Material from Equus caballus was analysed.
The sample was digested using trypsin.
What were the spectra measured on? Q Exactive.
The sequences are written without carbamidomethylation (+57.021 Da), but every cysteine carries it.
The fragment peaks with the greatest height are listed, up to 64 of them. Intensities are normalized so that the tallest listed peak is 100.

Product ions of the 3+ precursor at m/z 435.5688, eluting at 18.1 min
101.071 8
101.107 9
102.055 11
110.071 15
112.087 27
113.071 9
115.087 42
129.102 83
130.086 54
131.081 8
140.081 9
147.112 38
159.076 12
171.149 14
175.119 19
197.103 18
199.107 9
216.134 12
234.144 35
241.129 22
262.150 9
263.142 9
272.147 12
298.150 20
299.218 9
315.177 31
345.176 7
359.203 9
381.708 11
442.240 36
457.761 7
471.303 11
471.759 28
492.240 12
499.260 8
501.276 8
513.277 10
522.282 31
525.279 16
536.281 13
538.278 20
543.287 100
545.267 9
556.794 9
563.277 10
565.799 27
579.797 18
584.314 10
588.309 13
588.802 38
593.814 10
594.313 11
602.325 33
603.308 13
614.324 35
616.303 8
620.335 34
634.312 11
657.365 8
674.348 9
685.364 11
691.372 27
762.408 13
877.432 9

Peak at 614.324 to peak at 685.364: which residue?
Here the gap is 71.040, a match for alanine (A) with its residue mass of 71.037.

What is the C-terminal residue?
That is lysine (K).

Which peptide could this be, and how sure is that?
  TGRIDAATRESK: confident, 99%

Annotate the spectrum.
{"immonium K": 101.107, "immonium E": 102.055, "immonium R-NH3": 112.087, "y1-H2O": 129.102, "y1-NH3": 130.086, "a2": 131.081, "y1": 147.112, "b2": 159.076, "y2-H2O": 216.134, "y2": 234.144, "b5-H2O 2+": 263.142, "b5 2+": 272.147, "b3-NH3": 298.150, "b3": 315.177, "y3-H2O": 345.176, "y7 2+": 381.708, "internal GRID": 442.240, "b9 2+": 471.759, "y4-H2O": 501.276, "b5-H2O": 525.279, "b10 2+": 536.281, "b5": 543.287, "b11 2+": 579.797, "y11-NH3 2+": 593.814, "y11-NH3 2+ 13C": 594.313, "y11 2+": 602.325, "y5-NH3": 603.308, "b6": 614.324, "y5": 620.335, "a7": 657.365, "y6-NH3": 674.348, "b7": 685.364, "y6": 691.372, "y7": 762.408, "y8": 877.432}

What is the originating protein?
Fibrinogen gamma chain (FGG, F6W2Y1), residues 102 to 113.

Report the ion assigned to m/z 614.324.
m/z 614.324: b6, the first 6 residues (TGRIDA), charge 1+.

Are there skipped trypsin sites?
2 missed: after R3 and R9.